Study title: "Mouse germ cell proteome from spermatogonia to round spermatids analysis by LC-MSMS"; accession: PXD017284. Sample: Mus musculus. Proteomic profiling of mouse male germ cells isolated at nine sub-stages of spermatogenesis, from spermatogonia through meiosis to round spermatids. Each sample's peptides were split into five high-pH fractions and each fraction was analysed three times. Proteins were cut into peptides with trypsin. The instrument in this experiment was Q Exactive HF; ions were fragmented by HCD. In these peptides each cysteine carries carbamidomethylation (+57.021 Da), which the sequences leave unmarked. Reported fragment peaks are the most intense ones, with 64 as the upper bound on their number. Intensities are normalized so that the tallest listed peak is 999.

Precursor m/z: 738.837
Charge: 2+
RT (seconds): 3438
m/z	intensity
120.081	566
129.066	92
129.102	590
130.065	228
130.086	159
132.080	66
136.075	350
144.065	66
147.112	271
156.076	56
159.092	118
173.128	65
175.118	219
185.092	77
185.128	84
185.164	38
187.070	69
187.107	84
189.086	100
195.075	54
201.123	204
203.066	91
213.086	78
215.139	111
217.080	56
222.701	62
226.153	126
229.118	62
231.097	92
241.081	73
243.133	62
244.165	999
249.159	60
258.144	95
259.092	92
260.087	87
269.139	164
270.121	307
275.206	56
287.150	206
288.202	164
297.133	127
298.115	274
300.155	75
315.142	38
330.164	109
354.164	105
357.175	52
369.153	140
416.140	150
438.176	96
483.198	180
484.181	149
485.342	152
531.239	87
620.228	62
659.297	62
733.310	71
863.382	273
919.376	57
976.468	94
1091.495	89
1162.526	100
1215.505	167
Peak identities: 147.112 (y1+), 244.165 (y2+), 531.239 (y5+), 659.297 (y6+), 863.382 (y8+), 976.468 (y9+), 1091.495 (y10+), 1162.526 (y11+), 315.142 (b2+), 129.102 (y1-H2O+), 130.086 (y1-NH3+), 226.153 (y2-H2O+), 297.133 (b2-H2O+), 298.115 (b2-NH3+), 369.153 (b3-NH3+), 483.198 (b4-H2O+), 484.181 (b4-NH3+), 1215.505 (b11-H2O+), 287.150 (a2+), 185.092 (int DP-CO), 187.070 (int AD), 201.123 (int DI-CO), 213.086 (int DP), 229.118 (int DI), 300.155 (int ADI), 357.175 (int ADIG), 416.140 (int QGDD), 120.081 (immonium F), 159.092 (immonium W)
Matches: {"QWADIGFQGDDPK": "99%"}
Modified residues: none
Formula: C66H93N17O22
Protein: ELMO domain-containing protein 2 (Elmod2, Q8BGF6)
Organism: Mus musculus
Precursor neutral mass: 1475.659 Da
Order not shown by the fragments: Q1-W2, G6-F7, G9-D11